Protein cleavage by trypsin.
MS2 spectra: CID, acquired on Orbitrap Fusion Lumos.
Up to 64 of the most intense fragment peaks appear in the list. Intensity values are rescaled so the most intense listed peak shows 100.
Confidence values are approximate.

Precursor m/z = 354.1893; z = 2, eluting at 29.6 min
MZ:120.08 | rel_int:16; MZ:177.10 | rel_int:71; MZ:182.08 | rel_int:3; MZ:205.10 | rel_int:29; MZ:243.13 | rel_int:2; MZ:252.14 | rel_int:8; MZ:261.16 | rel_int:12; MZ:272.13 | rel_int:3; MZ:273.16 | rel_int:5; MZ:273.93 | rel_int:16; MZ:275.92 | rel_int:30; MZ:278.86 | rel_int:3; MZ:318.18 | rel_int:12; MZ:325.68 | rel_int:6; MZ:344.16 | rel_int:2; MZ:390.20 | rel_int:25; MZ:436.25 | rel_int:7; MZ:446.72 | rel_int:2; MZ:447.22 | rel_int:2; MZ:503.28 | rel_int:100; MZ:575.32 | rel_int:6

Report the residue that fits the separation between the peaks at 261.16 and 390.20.
With a residue mass of 129.04, glutamate (E) matches the gap of 129.04.

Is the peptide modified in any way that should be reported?
No reportable modification.

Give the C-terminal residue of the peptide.
K = lysine.

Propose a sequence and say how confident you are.
GFLEGGK
Estimated probability: 95%

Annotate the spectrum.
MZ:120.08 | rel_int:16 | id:immonium F; MZ:177.10 | rel_int:71 | id:a2; MZ:182.08 | rel_int:3 | id:?; MZ:205.10 | rel_int:29 | id:b2; MZ:243.13 | rel_int:2 | id:internal LE; MZ:252.14 | rel_int:8 | id:y5 2+; MZ:261.16 | rel_int:12 | id:y3; MZ:272.13 | rel_int:3 | id:?; MZ:273.16 | rel_int:5 | id:?; MZ:273.93 | rel_int:16 | id:?; MZ:275.92 | rel_int:30 | id:?; MZ:278.86 | rel_int:3 | id:?; MZ:318.18 | rel_int:12 | id:b3; MZ:325.68 | rel_int:6 | id:y6 2+; MZ:344.16 | rel_int:2 | id:?; MZ:390.20 | rel_int:25 | id:y4; MZ:436.25 | rel_int:7 | id:?; MZ:446.72 | rel_int:2 | id:?; MZ:447.22 | rel_int:2 | id:b4; MZ:503.28 | rel_int:100 | id:y5; MZ:575.32 | rel_int:6 | id:?

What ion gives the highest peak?
The signal at m/z 503.28 is annotated y5: the last 5 residues (LEGGK), charge 1+.